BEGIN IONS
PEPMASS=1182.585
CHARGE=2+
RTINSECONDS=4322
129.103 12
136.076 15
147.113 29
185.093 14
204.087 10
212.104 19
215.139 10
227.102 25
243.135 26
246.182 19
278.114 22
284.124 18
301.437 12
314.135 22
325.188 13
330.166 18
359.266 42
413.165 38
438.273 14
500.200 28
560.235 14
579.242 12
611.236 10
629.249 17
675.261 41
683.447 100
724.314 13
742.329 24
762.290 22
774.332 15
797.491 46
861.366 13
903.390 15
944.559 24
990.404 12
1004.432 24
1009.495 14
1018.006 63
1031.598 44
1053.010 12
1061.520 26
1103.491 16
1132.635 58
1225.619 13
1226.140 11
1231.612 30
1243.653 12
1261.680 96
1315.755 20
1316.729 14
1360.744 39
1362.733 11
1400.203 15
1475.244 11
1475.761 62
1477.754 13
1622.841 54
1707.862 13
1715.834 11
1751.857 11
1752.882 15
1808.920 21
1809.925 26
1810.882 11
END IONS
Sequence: LESPEGEFDVETSFNPNILVK, probability 0.99
Mods: none
Molecular formula: C106H162N24O37
Calculated mass: 2363.1533 Da
Matched intensity: 74%
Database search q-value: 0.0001
Precursor neutral mass: 2363.155 Da
What each peak is: 147.11 = y1; 246.18 = y2; 359.27 = y3; 683.45 = y6; 797.49 = y7; 944.56 = y8; 1031.60 = y9; 1132.64 = y10; 1261.68 = y11; 1360.74 = y12; 1475.76 = y13; 1622.84 = y14; 1808.92 = y16; 1018.01 = y18++; 1061.52 = y19++; 243.14 = b2; 330.17 = b3; 742.33 = b7; 1004.43 = b9; 1103.49 = b10; 129.10 = y1-H2O; 1243.65 = y11-H2O; 1009.50 = y18-NH3++; 1053.01 = y19-NH3++; 724.31 = b7-H2O; 215.14 = a2; 185.09 = int(SP); 212.10 = int(NP); 227.10 = int(PE); 284.12 = int(PEG); 314.14 = int(ESP); 325.19 = int(PNI); 413.17 = int(PEGE); 438.27 = int(PNIL); 560.24 = int(PEGEF); 675.26 = int(PEGEFD); 1809.93 = y16 M+1

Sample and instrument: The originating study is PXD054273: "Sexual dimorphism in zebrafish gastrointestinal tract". Organism(s): Danio rerio. Sample conditions: material: gastrointestinal tract. Digest: trypsin. Tandem mass spectra were obtained on Q Exactive HF by means of HCD fragmentation.